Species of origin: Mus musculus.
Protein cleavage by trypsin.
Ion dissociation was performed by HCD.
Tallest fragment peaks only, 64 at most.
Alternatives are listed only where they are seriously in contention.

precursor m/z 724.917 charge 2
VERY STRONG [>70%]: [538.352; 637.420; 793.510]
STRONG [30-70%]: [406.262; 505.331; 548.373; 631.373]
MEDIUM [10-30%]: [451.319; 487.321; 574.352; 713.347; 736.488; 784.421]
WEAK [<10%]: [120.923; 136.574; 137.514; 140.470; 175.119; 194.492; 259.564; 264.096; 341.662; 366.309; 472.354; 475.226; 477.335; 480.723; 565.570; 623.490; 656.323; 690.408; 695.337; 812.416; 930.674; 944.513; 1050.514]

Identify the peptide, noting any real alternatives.
(tmtpro)-TVC(triox)GVVSK(tmtpro)
Confidence in the match: 90%
Competing matches: none close

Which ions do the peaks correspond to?
b1 406.262 | y1 451.319 | a2 477.335 | b2-H2O 487.321 | b2 505.331 | y2 538.352 | y3 637.420 | b3 656.323 | b4-H2O 695.337 | b4 713.347 | y4 736.488 | a5 784.421 | y5 793.510 | b5 812.416 | y6 944.513

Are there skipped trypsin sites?
Count: 0.